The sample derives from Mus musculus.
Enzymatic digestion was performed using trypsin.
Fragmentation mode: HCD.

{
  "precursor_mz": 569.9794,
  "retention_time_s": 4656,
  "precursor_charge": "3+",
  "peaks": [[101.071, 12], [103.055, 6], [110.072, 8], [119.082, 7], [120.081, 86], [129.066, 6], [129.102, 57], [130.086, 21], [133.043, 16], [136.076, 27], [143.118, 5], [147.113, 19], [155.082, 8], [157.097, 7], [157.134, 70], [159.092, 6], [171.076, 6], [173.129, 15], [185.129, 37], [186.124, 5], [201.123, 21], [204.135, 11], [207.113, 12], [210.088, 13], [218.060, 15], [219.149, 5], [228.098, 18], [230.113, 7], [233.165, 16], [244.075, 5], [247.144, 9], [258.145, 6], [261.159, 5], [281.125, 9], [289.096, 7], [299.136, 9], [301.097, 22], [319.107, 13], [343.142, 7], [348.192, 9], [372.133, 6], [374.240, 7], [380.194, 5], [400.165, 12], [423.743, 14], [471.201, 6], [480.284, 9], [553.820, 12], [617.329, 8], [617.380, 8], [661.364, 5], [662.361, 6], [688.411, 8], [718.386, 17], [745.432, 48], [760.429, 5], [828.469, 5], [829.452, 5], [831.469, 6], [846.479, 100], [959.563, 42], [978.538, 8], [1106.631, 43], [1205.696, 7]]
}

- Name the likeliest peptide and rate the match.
  LAGC(+57.02)TVFITGASRGIGK
Confidence in the match: near certain

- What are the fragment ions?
  101.071 (internal AG-CO); 120.081 (Imm-F); 129.066 (internal AG); 129.102 (y1-H2O); 130.086 (y1-NH3); 133.043 (Imm-C(cam)); 147.113 (y1); 157.134 (a2); 173.129 (internal TV-CO); 185.129 (b2); 186.124 (y2-H2O); 201.123 (internal TV); 204.135 (y2); 218.060 (internal GC(+57.02)); 219.149 (internal VF-CO); 230.113 (internal TGA); 233.165 (internal FI-CO); 247.144 (internal VF); 261.159 (internal FI); 289.096 (internal AGC(+57.02)); 301.097 (internal GC(+57.02)T-H2O); 319.107 (internal GC(+57.02)T); 348.192 (internal TVF); 374.240 (y4); 423.743 (y9 2+); 480.284 (y10 2+); 553.820 (y11 2+); 688.411 (y7); 745.432 (y8); 828.469 (y9-H2O); 829.452 (y9-NH3); 846.479 (y9); 959.563 (y10); 1106.631 (y11); 1205.696 (y12)

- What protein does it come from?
  Hydroxysteroid dehydrogenase-like protein 2 (Hsdl2, Q2TPA8), residues 8 to 24 (other genes whose proteins hold it: 1).

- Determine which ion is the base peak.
  The peak at m/z 846.479 is assigned to y9, which represents the last 9 residues (TGASRGIGK), charge 1+.

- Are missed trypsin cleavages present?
  1, on the C-terminal side of R13.